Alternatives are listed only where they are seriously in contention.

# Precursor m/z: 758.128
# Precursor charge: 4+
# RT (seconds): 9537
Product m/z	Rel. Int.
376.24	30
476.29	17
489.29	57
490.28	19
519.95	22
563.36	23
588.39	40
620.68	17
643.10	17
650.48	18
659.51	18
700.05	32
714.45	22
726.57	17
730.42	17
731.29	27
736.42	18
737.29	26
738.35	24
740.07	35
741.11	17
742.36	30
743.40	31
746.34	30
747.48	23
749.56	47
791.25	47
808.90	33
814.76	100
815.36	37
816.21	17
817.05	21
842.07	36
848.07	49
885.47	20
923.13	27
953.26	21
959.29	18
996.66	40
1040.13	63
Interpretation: (+229.16)-SIVNNGHSFNVEFDDSQDNAVLK(+229.16) with a sodium ion in place of a proton (+21.982 Da) (unlocalised) (fairly confident)
Annotated peaks: 376.24 (y1), 476.29 (b7^2), 489.29 (y2), 490.28 (y2 M+1), 519.95 (b8^2 or y7^2), 563.36 (y8^2), 588.39 (y3), 650.48 (b10^2), 659.51 (y4), 700.05 (b11^2), 923.13 (y14^2), 953.26 (b15^2), 996.66 (y15^2 or b16^2), 1040.13 (y16^2)

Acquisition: Species sampled: Mus musculus. Peptides were generated by digestion with trypsin. Recorded with CID fragmentation (instrument: Orbitrap Fusion Lumos). MS2 resolution: low (0.5 m/z tolerance).